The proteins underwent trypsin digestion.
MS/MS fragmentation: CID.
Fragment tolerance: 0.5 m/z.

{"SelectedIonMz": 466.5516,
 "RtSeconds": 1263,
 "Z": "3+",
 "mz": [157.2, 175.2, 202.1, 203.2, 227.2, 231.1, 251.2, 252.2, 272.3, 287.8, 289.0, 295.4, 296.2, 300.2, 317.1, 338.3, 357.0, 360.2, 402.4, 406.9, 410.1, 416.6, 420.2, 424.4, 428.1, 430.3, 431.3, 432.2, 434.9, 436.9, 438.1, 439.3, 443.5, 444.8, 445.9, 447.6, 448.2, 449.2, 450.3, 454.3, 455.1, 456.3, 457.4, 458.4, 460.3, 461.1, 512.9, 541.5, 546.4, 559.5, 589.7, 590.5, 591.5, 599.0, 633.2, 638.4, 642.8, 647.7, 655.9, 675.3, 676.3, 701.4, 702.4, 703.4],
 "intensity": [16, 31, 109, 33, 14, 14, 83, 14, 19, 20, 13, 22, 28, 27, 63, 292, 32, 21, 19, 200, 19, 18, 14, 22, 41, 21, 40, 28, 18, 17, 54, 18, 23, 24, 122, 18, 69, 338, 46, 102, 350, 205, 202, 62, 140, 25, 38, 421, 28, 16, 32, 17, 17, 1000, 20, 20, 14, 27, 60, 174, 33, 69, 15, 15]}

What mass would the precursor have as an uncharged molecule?
1396.633 Da, which is the difference m/z − 1.00728 multiplied by 3.

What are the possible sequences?
SNDGVLHEDANAR - confident, 99%

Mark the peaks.
599.0 -> y11^2, 541.5 -> y10^2, 338.3 -> y6^2, 406.9 -> y7^2, 675.3 -> y6, 202.1 -> b2, 454.3 -> y8-H2O^2, 317.1 -> b3, 655.9 -> y12^2, 431.3 -> y4, 512.9 -> y9^2, 676.3 -> y6 M+1, 175.2 -> y1, 546.4 -> y5, 360.2 -> y3

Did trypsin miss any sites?
Count: 0.